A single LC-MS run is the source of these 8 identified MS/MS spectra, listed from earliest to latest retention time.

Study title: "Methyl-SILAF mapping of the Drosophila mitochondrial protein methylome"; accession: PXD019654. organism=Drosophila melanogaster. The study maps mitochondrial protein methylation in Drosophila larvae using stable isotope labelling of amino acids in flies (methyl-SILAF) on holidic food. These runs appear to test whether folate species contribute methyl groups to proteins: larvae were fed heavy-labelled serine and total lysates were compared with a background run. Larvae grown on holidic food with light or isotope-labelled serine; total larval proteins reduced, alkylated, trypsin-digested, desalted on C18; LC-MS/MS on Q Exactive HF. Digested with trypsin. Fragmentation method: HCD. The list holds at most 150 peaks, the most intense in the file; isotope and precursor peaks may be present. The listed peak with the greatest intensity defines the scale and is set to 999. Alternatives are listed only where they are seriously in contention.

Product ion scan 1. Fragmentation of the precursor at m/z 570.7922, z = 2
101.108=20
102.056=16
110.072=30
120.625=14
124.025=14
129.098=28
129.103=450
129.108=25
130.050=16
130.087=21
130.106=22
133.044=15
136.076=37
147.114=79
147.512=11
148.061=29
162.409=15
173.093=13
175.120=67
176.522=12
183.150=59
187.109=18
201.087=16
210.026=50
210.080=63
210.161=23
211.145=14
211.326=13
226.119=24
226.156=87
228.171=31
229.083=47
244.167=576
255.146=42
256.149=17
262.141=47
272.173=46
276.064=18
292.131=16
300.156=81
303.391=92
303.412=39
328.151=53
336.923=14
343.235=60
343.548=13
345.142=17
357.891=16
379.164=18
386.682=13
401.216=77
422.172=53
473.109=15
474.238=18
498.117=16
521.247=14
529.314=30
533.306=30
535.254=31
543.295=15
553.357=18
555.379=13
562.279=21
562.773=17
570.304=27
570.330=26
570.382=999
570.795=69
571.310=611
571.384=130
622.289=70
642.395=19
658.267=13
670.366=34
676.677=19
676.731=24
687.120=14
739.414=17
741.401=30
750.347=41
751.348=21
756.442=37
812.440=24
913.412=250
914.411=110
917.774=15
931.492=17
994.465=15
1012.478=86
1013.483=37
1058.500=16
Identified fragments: 129.103: y1-H2O; 913.412: y7; 914.411: y7 13C; 1012.478: y8; 147.114: y1; 622.289: y5; 570.795: prec 2+; 422.172: y3; 262.141: y2; 750.347: y6; 136.076: imm Y; 1013.483: y8 13C; 535.254: y4; 228.171: b2; 210.161: b2-H2O; 562.279: prec-NH3 2+; 751.348: y6 13C; 130.087: y1-NH3; 101.108: a1; 379.164: int(YQS); 994.465: b8; 133.044: imm C(cam); 211.145: b2-NH3
Rank 1: KVYQSLC[Carbamidomethyl]DK - high
Mods: carbamidomethylation on C7
Calculated monoisotopic mass: 1139.5645 Da
Explained intensity: 27%
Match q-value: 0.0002

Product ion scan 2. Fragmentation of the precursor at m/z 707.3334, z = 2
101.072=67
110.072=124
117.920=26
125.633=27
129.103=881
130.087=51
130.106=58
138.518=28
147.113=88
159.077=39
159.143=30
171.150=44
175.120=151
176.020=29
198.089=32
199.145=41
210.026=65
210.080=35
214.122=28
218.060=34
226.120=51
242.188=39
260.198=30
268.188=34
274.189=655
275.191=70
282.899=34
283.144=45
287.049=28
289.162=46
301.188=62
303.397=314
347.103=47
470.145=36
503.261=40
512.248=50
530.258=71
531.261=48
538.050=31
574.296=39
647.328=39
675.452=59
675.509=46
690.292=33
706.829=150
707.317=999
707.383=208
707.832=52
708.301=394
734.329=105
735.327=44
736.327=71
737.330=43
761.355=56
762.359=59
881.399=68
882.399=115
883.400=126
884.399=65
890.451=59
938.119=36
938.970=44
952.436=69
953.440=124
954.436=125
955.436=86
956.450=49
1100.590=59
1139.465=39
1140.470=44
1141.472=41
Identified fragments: 274.189: y2; 175.120: y1; 883.400: y8 13C2; 954.436: y9 13C2; 953.440: y9 13C; 882.399: y8 13C; 734.329: y7; 955.436: y9 13C3; 736.327: y7 13C2; 530.258: b6; 275.191: y2 13C; 952.436: y9; 881.399: y8; 884.399: y8 13C3; 512.248: b6-H2O; 531.261: b6 13C; 735.327: y7 13C; 737.330: y7 13C3; 503.261: y5; 574.296: y6; 159.077: b2; 198.089: b3-H2O
Rank 1: GTGDKAFC[Carbamidomethyl]AGGDVR at M+3 - high
Mods: carbamidomethylation on C8
Calculated monoisotopic mass: 1409.6358 Da
Explained intensity: 31%
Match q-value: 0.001

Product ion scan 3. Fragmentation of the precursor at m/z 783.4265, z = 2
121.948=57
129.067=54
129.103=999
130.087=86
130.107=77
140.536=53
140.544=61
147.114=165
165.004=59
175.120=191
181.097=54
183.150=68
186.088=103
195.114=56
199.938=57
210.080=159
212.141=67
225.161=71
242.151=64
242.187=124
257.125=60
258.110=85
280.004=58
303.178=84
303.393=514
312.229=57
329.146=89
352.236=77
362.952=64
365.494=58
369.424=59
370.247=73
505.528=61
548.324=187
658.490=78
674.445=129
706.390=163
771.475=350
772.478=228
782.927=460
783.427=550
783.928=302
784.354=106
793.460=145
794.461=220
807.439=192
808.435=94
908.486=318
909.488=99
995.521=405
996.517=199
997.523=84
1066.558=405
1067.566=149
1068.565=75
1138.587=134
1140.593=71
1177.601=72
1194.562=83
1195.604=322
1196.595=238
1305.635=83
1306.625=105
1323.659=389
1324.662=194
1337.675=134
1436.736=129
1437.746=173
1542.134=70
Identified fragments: 783.427: prec 2+ 13C; 782.927: prec 2+; 1066.558: y10; 995.521: y9; 1323.659: y12; 1195.604: y11; 908.486: y8; 783.928: prec 2+ 13C2; 996.517: y9 13C; 1324.662: y12 13C; 807.439: y7; 175.120: y1; 548.324: y4; 1437.746: y13 13C; 706.390: y6; 1067.566: y10 13C; 1436.736: y13; 242.187: b2; 1306.625: y12-NH3; 909.488: y8 13C; 808.435: y7 13C; 329.146: int(QEA); 258.110: int(QE); 997.523: y9 13C2; 352.236: b3-H2O; 1068.565: y10 13C2; 370.247: b3; 225.161: b2-NH3; 242.151: int(LQ)
Rank 1: KLQEASTTSAPIYR at M+1 - high
Mods: none
Calculated monoisotopic mass: 1563.8257 Da
Explained intensity: 52%
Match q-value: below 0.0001

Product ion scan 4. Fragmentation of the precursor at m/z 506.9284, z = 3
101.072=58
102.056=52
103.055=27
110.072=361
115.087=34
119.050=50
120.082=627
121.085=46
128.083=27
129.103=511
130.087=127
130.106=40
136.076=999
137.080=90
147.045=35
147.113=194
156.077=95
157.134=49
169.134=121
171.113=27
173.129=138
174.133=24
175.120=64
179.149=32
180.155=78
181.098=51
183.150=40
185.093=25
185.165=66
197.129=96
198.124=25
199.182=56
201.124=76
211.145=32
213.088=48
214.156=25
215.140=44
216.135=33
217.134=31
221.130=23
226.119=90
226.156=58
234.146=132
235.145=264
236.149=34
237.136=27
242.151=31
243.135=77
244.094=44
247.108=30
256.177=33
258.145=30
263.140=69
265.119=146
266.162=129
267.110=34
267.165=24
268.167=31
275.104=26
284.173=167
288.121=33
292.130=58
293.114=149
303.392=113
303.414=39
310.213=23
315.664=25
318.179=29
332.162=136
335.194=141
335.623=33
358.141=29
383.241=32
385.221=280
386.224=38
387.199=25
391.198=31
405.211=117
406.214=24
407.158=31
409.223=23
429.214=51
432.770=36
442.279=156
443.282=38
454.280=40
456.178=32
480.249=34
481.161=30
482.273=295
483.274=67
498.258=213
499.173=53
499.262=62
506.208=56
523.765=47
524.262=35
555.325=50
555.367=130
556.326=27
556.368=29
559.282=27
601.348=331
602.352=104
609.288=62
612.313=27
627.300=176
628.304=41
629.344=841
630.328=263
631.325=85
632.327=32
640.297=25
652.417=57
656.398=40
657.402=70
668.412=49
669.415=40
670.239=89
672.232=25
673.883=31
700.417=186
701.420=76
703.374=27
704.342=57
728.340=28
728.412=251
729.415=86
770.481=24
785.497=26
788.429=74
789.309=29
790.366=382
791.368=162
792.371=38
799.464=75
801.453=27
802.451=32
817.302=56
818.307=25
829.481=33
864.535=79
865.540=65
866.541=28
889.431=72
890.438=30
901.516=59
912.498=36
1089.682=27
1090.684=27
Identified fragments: 136.076: imm Y; 629.344: b5; 120.082: imm F; 129.103: y1-H2O; 790.366: y6; 601.348: a5; 482.273: b4; 385.221: b3; 235.145: int(VY-CO); 728.412: b6; 498.258: y4; 147.113: y1; 700.417: a6; 627.300: y5; 791.368: y6 13C; 293.114: int(YE); 265.119: int(YT); 335.194: y3; 234.146: y2; 130.087: y1-NH3; 602.352: a5 13C; 137.080: imm Y 13C; 729.415: b6 13C; 701.420: a6 13C; 889.431: y7; 263.140: int(VY); 483.274: b4 13C; 609.288: y5-H2O; 499.262: y4 13C; 102.056: imm E; 121.085: imm F 13C; 628.304: y5 13C; 454.280: a4; 130.106: y1-H2O 13C; 792.371: y6 13C2; 386.224: b3 13C; 236.149: int(VY-CO) 13C; 480.249: y4-H2O; 216.135: y2-H2O; 256.177: b2; 456.178: int(YEY); 247.108: int(YT-H2O); 890.438: y7 13C; 612.313: b5-NH3; 275.104: int(YE-H2O)
Rank 1: RVEPFVYEYTSK at M+1 - high
Mods: none
Calculated monoisotopic mass: 1516.7562 Da
Explained intensity: 57%
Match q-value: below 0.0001

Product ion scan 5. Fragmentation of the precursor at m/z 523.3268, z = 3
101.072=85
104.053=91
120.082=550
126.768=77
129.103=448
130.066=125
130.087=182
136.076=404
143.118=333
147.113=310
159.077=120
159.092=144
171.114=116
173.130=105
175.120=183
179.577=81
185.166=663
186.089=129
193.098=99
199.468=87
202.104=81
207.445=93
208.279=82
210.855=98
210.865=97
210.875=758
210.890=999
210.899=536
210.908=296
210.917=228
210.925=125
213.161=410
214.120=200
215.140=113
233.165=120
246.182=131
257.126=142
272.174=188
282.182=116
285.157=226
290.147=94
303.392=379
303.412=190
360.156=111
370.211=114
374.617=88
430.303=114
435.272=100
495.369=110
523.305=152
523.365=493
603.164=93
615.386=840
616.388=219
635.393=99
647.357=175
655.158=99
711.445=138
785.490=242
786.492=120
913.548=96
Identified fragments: 615.386: y6; 185.166: a2; 129.103: y1-H2O; 213.161: b2; 147.113: y1; 785.490: y8; 616.388: y6 13C; 130.087: y1-NH3; 257.126: int(GQA); 711.445: b8; 246.182: y2; 186.089: int(GAG); 786.492: y8 13C; 430.303: y4; 370.211: int(IGQA); 913.548: y10; 101.072: imm Q
Rank 1: VILVTGAGAGIGQALVK at M+1 - high
Mods: none
Calculated monoisotopic mass: 1565.9505 Da
Explained intensity: 33%
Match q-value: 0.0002

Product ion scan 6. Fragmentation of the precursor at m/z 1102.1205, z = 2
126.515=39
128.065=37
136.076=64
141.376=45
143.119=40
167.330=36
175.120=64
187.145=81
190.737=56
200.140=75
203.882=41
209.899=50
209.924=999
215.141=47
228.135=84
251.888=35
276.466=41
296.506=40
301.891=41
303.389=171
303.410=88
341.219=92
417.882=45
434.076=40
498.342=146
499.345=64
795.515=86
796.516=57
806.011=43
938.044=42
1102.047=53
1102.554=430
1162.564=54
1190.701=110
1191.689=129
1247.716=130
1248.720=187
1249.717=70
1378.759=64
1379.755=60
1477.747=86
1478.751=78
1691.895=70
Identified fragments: 1248.720: y13 13C; 498.342: y4; 1247.716: y13; 1190.701: y12; 341.219: b3; 795.515: y7; 228.135: b2; 200.140: a2; 1249.717: y13 13C2; 1378.759: y14; 175.120: y1; 499.345: y4 13C; 1379.755: y14 13C; 796.516: y7 13C
Rank 1: QVLLGPGSAMGPGGPSPSLPLIR at M+2 - fairly high
Mods: none
Calculated monoisotopic mass: 2200.2038 Da
Explained intensity: 30%
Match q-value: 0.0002

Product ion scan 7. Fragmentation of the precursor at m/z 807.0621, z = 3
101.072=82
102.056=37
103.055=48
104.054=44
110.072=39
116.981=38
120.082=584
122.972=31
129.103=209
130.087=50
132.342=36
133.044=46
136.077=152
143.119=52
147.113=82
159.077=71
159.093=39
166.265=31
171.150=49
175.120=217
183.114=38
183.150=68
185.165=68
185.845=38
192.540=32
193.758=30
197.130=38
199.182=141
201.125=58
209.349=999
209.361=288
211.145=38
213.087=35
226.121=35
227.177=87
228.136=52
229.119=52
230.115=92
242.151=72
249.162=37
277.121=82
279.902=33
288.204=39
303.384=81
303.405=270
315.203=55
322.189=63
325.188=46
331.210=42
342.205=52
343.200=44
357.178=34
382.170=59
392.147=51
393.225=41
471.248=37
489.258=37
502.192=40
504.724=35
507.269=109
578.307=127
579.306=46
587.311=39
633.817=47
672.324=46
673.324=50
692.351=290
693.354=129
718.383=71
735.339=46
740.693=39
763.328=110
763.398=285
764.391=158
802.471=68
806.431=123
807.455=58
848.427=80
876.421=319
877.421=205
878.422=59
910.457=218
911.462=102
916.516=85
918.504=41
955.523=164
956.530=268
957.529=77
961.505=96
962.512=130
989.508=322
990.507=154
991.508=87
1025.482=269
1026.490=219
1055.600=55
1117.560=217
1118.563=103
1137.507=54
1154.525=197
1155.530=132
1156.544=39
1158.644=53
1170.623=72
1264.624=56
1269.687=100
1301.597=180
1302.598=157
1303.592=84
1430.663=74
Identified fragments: 120.082: imm F; 989.508: b8; 876.421: b7; 692.351: y6; 1025.482: y9; 1026.490: y9 13C; 910.457: y8; 175.120: y1; 1117.560: b9; 877.421: b7 13C; 1154.525: y10; 1301.597: y11; 1302.598: y11 13C; 990.507: b8 13C; 1155.530: y10 13C; 962.512: a8 13C; 693.354: y6 13C; 578.307: y5; 763.328: b6; 507.269: y4; 1118.563: b9 13C; 911.462: y8 13C; 961.505: a8; 991.508: b8 13C2; 1303.592: y11 13C2; 101.072: imm Q; 848.427: a7; 322.189: y2; 878.422: b7 13C2; 382.170: b6 2+; 1264.624: b10; 1137.507: y10-NH3; 392.147: int(FED); 579.306: y5 13C; 133.044: imm C(cam); 735.339: a6; 393.225: y3; 102.056: imm E; 489.258: b4; 471.248: b4-H2O
Rank 1: RFGQNC[Carbamidomethyl]LIQFEDFANANAFR at M+1 - high
Mods: carbamidomethylation on C6
Calculated monoisotopic mass: 2417.1335 Da
Explained intensity: 47%
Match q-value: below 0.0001

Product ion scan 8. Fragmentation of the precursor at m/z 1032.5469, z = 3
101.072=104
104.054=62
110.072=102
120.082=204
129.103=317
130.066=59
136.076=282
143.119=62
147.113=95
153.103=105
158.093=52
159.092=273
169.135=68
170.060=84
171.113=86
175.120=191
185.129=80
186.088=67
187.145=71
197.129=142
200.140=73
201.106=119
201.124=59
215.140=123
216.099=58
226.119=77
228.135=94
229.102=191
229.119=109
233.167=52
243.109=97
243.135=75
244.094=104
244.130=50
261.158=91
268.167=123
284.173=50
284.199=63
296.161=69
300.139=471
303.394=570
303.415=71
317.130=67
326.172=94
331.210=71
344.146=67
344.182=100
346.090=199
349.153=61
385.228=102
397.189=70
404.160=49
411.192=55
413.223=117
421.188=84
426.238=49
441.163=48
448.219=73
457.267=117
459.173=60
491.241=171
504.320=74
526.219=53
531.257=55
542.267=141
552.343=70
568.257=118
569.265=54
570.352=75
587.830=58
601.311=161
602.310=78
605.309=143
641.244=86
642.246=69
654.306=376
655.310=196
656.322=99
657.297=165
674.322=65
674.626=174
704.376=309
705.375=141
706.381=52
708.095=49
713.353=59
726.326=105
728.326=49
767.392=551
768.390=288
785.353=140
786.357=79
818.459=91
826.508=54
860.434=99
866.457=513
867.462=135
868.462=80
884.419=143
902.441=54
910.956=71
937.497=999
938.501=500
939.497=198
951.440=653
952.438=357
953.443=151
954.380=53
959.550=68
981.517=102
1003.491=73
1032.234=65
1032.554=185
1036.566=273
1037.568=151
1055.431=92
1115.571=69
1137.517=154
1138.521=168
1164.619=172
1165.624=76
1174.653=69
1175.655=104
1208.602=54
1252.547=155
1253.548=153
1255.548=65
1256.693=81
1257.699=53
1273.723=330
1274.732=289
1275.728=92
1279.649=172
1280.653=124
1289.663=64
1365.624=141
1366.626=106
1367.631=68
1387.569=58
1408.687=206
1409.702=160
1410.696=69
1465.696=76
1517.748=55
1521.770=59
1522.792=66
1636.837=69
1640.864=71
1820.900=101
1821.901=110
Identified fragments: 937.497: y8; 767.392: y6; 866.457: y7; 938.501: y8 13C; 300.139: int(PMA); 654.306: y5; 1273.723: b11; 1274.732: b11 13C; 768.390: y6 13C; 136.076: imm Y; 1036.566: y9; 1408.687: y12; 939.497: y8 13C2; 655.310: y5 13C; 175.120: y1; 1279.649: y11; 1164.619: y10; 491.241: y4; 657.297: int(PMAIED); 1409.702: y12 13C; 1037.568: y9 13C; 197.129: b2-H2O; 542.267: int(PMAIE); 867.462: y7 13C; 1280.653: y11 13C; 215.140: b2; 413.223: int(PMAI); 457.267: b4; 1821.901: y16 13C; 101.072: imm Q; 1175.655: b10 13C; 1820.900: y16; 344.182: b3; 326.172: b3-H2O; 1275.728: b11 13C2; 1256.693: b11-NH3; 868.462: y7 13C2; 1165.624: y10 13C; 570.352: b5; 448.219: int(GQYV); 331.210: y3; 910.956: y16 2+; 187.145: a2; 552.343: b5-H2O; 1410.696: y12 13C2; 1174.653: b10; 317.130: int(C[Carbamidomethyl]GV); 284.199: int(AVI); 104.054: imm M; 349.153: int(GQY); 1521.770: y13; 587.830: b10 2+; 826.508: b7; 902.441: y16-NH3 2+; 1257.699: b11-NH3 13C; 158.093: y1-NH3
Rank 1: LTELLKQGQYVPMAIEDQVAVIYC[Carbamidomethyl]GVR at M+2 - high
Mods: carbamidomethylation on C24
Calculated monoisotopic mass: 3092.6039 Da
Explained intensity: 48%
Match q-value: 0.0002